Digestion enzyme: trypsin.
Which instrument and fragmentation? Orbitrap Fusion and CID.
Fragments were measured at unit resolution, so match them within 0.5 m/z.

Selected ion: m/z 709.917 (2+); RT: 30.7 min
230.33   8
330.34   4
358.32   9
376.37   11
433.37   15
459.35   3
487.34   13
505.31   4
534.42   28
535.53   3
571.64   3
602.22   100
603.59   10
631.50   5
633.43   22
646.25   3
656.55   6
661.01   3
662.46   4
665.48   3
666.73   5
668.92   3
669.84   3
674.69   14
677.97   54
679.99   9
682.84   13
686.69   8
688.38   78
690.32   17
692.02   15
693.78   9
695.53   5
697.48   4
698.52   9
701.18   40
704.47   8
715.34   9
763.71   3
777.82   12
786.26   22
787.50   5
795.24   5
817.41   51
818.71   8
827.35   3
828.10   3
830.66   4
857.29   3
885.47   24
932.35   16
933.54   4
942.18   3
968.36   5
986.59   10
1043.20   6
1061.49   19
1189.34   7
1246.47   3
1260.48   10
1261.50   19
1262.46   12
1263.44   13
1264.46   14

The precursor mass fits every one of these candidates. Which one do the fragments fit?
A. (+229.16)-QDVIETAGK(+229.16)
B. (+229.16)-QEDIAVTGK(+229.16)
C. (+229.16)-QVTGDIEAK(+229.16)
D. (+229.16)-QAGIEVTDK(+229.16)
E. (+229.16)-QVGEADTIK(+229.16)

Final answer: B, (+229.16)-QEDIAVTGK(+229.16). How many b and y ions match? 6 for A, 16 for B, 4 for C, 6 for D and 4 for E.

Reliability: high, 99%
Annotation: a1 (330.34), b1 (358.32), y1 (376.37), y2 (433.37), a2 (459.35), b2 (487.34), y3 (534.42), y3+i (535.53), b3 (602.22), y4 (633.43), b4-H2O (697.48), p-H2O²⁺ (701.18), y5 (704.47), b4 (715.34), b5 (786.26), y6 (817.41), b6 (885.47), y7 (932.35), y7+i (933.54), b7 (986.59), y8 (1061.49)